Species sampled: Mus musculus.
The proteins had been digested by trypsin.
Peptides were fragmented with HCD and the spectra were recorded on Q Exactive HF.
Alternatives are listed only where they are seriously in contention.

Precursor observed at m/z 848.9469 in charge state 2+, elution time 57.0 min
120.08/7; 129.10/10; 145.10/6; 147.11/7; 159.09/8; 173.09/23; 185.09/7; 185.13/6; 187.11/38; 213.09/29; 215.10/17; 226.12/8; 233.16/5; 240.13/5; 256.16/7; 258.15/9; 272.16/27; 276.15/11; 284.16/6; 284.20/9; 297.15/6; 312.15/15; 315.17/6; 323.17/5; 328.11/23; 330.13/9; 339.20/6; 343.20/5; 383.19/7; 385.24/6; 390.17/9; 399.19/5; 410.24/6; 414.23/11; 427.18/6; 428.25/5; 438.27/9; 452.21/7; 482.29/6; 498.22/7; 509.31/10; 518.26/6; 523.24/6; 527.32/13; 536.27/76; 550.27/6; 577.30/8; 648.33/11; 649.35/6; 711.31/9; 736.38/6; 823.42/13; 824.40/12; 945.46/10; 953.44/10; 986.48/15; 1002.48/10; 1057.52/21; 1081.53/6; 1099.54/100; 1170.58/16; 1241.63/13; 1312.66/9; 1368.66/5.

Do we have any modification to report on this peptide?
No, none.

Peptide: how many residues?
Number of residues: 18.

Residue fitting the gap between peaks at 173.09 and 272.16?
Gap of 99.07 observed, consistent with residue mass 99.07 for valine (V).

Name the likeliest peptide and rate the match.
TAVLAAAPGPAEAGMLEK (near certain, 99%)

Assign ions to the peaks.
y11 (1099.54), b3 (272.16), b2 (173.09), y12 (1170.58), b6 (527.32), y13 (1241.63), y6 (648.33), y2 (276.15), y10 (1002.48), b6-H2O (509.31), y1-H2O (129.10), y9 (945.46), y14 (1312.66), y2-H2O (258.15), b5-H2O (438.27), int(AVL) (284.20), y5 (577.30), int(APG) (226.12), int(PGPAE) (452.21), y1 (147.11), int(LAA) (256.16), y11-H2O (1081.53), b4 (385.24), int(AAPG) (297.15), y11^2 (550.27), a2 (145.10), int(AAP) (240.13), int(APGP) (323.17)
Probable co-eluting peptide: DVDPDVAYSSIPYEK/2 at m/z 849.40, with b2 (215.10), b3 (330.13), b4 (427.18), y4 (536.27), y5 (649.35), y6 (736.38), y7 (823.42), y8 (986.48), y9 (1057.52), y12 (1368.66)